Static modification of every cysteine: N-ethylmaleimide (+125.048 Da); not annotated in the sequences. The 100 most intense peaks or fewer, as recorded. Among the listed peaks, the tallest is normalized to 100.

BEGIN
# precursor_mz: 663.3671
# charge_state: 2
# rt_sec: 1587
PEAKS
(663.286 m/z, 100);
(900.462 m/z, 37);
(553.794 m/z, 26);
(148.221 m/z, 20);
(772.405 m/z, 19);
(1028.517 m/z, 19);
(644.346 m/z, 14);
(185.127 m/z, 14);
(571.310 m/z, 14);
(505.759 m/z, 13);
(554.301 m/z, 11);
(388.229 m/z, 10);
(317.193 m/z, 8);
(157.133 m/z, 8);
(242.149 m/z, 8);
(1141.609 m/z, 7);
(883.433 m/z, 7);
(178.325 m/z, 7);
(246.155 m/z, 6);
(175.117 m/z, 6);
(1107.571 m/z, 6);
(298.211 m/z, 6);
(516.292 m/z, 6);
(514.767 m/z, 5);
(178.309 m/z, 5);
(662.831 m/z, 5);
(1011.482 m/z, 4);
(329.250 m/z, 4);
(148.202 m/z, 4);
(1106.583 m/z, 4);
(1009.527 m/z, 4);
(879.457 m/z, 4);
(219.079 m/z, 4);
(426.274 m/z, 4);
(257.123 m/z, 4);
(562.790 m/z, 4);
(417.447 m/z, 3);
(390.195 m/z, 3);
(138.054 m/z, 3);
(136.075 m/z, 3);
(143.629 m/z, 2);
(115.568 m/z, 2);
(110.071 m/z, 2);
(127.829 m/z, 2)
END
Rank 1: IALQQQQQAAAR, 99%
Molecular formula: C55H96N20O18; Theoretical neutral mass: 1324.7211 Da; Bonds covered: 10 of 11; Observed mass: 1324.720 Da
Peak annotations: 157.133 = a2 | 175.117 = y1 | 185.127 = b2 | 242.149 = int LQ | 246.155 = y2 | 257.123 = int QQ | 298.211 = b3 | 317.193 = y3 | 388.229 = y4 | 426.274 = b4 | 514.767 = y9 2+ | 516.292 = y5 | 562.790 = y10-NH3 2+ | 571.310 = y10 2+ | 644.346 = y6 | 772.405 = y7 | 883.433 = y8-NH3 | 900.462 = y8 | 1009.527 = b9 | 1011.482 = y9-NH3 | 1028.517 = y9 | 1141.609 = y10

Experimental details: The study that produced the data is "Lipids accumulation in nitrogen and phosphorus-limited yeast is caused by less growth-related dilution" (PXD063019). The study's record names Yarrowia lipolytica and Rhodotorula toruloides. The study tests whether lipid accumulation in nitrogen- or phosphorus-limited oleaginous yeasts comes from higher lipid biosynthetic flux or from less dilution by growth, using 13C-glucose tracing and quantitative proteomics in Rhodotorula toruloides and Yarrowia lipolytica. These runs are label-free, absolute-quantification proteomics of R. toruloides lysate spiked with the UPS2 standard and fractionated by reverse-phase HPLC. Recorded for this sample: strain: IFO0880; material: cells; method: label-free data-dependent acquisition, Orbitrap Fusion Lumos. Cleavage enzyme: trypsin. How were the ions fragmented? By HCD.